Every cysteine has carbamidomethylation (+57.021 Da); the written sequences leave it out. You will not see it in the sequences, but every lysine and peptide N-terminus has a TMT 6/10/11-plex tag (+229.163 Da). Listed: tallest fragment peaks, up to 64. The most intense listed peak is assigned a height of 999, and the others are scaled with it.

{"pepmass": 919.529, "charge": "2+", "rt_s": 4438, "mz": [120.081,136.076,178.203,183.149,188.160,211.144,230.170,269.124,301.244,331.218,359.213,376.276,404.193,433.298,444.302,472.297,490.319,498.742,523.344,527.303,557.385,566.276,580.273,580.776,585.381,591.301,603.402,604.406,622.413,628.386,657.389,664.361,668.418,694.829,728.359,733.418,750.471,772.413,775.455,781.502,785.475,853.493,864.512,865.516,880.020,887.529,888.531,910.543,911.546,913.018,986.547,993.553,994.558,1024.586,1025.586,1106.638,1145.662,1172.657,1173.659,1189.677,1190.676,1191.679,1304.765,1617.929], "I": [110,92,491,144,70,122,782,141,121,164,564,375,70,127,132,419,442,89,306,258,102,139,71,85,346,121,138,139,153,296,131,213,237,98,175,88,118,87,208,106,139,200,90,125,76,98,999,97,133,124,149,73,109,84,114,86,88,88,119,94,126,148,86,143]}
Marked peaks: 376.276 is y1; 433.298 is y2; 490.319 is y3; 603.402 is y4; 750.471 is y5; 864.512 is y6; 993.553 is y7; 1106.638 is y8; 359.213 is b1; 472.297 is b2; 585.381 is b3; 1189.677 is y9-CH4SO; 668.418 is b4-CH4SO; 781.502 is b5-CH4SO; 910.543 is b6-CH4SO; 1024.586 is b7-CH4SO; 331.218 is a1; 444.302 is a2; 557.385 is a3; 887.529 is precursor-CH4SO^2+; 120.081 is F immonium; 230.170 is cleaved tag; 1190.676 is y9-CH4SO iso1; 1191.679 is y9-CH4SO iso2
Matches:
- ELLM(ox)LENFIGGK 0.99
Chemical formula: C78[13C]8H142N16[15N]2O23S
Calculated monoisotopic mass: 1837.0425 Da
Share of listed intensity explained: 43%
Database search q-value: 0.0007
Protein's organism: Mus musculus
Observed mass: 1837.043 Da
Residues whose order the peaks leave open: none

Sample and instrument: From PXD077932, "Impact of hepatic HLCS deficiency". The sample originates from Mus musculus. The proteins were cleaved with trypsin. Data were collected with HCD fragmentation on Orbitrap Fusion Lumos.